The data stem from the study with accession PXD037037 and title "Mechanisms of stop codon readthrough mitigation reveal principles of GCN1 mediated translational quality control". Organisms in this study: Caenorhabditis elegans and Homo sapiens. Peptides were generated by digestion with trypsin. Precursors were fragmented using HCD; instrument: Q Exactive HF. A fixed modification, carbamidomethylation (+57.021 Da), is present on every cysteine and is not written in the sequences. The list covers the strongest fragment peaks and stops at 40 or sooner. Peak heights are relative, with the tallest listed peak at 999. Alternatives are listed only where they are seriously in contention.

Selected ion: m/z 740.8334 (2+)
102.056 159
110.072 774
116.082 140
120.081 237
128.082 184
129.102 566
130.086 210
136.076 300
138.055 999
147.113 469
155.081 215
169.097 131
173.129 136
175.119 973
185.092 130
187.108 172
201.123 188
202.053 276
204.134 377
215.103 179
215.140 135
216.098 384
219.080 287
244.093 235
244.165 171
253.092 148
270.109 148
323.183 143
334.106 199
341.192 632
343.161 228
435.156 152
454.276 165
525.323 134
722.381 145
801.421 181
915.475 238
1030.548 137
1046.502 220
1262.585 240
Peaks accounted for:
147.11 y1
204.13 y2
341.19 y3
454.28 y4
801.42 y7
915.48 y8
1046.50 y9
1262.59 y11
219.08 b2
334.11 b3
435.16 b4
129.10 y1-H2O
130.09 y1-NH3
187.11 y2-NH3
323.18 y3-H2O
155.08 b2-CH4SO
270.11 b3-CH4SO
102.06 E immonium
110.07 H immonium
120.08 F immonium
Potential peptides:
- AM[+15.9949]DTMNFEALHGK - confident
PTMs: oxidation on M2 | Monoisotopic mass: 1479.6486 Da | Precursor error: +2.4 ppm | Cleavages seen: 9 of 12 | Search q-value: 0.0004